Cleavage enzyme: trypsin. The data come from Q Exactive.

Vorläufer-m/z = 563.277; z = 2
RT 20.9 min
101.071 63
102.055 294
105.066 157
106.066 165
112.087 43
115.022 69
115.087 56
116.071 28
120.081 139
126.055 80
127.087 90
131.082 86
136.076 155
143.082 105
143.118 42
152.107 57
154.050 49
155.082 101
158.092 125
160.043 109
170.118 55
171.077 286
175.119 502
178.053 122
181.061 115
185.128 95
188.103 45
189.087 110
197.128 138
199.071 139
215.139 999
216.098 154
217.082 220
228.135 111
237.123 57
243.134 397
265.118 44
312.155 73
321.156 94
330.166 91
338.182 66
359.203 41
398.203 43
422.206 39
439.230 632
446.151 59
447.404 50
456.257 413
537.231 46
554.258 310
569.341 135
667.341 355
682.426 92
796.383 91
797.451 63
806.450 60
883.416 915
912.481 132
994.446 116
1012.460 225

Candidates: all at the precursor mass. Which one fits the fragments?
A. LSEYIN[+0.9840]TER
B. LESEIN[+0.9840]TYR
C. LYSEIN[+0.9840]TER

B
Matched fragment ions of the b and y series: 4 for A, 10 for B and 2 for C.

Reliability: secure
Annotation: {"102.055": "E immonium", "112.087": "R-NH3 immonium", "136.076": "Y immonium", "158.092": "y1-NH3", "175.119": "y1", "189.087": "internal ES-CO", "199.071": "internal ES-H2O", "215.139": "a2", "217.082": "internal ES", "237.123": "internal TY-CO", "243.134": "b2", "265.118": "internal TY", "312.155": "b3-H2O", "321.156": "y2-NH3", "330.166": "b3", "338.182": "y2", "422.206": "y3-NH3", "439.230": "y3", "537.231": "y4-NH3", "554.258": "y4", "667.341": "y5", "796.383": "y6", "883.416": "y7", "994.446": "y8-H2O", "1012.460": "y8"}